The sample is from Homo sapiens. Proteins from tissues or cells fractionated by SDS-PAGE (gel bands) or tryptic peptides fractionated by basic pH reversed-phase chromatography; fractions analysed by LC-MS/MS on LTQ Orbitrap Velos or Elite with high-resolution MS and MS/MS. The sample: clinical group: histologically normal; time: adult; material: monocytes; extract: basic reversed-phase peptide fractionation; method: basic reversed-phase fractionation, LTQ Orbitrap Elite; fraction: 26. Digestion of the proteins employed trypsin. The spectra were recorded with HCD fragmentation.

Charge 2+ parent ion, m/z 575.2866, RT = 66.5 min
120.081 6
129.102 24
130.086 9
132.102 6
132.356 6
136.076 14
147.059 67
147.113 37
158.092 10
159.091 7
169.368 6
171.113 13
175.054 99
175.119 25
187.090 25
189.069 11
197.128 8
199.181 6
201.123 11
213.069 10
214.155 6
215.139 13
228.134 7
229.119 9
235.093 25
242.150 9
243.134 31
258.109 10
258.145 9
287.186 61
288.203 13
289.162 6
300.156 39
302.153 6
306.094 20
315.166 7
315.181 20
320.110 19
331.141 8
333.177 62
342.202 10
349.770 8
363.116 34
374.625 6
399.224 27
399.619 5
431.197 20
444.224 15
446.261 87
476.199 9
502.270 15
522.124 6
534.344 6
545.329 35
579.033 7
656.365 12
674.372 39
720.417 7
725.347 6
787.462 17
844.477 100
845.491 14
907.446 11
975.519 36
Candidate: (+43.01)-MMGLEVLGEK [0.99]
Mods: carbamylation on the N-terminus
Formula: C48H84N12O16S2
Monoisotopic mass: 1148.5570 Da
Matched intensity: 68%
Source protein: RNA cytosine C(5)-methyltransferase NSUN2 (NSUN2, Q08J23)
Neutral mass: 1148.559 Da
Order not fixed by the main ion series: G8-E9
Identified fragments:
120.081 6 none
129.102 24 y1-H2O
130.086 9 y1-NH3
132.102 6 none
132.356 6 none
136.076 14 none
147.059 67 a1
147.113 37 y1
158.092 10 none
159.091 7 none
169.368 6 none
171.113 13 int GL
175.054 99 b1
175.119 25 none
187.090 25 none
189.069 11 int MG
197.128 8 none
199.181 6 none
201.123 11 int EV-CO
213.069 10 none
214.155 6 none
215.139 13 int LE-CO
228.134 7 none
229.119 9 int EV
235.093 25 none
242.150 9 none
243.134 31 int LE
258.109 10 none
258.145 9 y2-H2O
287.186 61 none
288.203 13 none
289.162 6 none
300.156 39 int GLE
302.153 6 int MGL
306.094 20 b2
315.166 7 y3-H2O
315.181 20 none
320.110 19 none
331.141 8 none
333.177 62 y3
342.202 10 int LEV
349.770 8 none
363.116 34 b3
374.625 6 none
399.224 27 int GLEV
399.619 5 none
431.197 20 int MGLE
444.224 15 none
446.261 87 y4
476.199 9 b4
502.270 15 none
522.124 6 none
534.344 6 none
545.329 35 y5
579.033 7 none
656.365 12 y6-H2O
674.372 39 y6
720.417 7 none
725.347 6 none
787.462 17 y7
844.477 100 y8
845.491 14 none
907.446 11 none
975.519 36 y9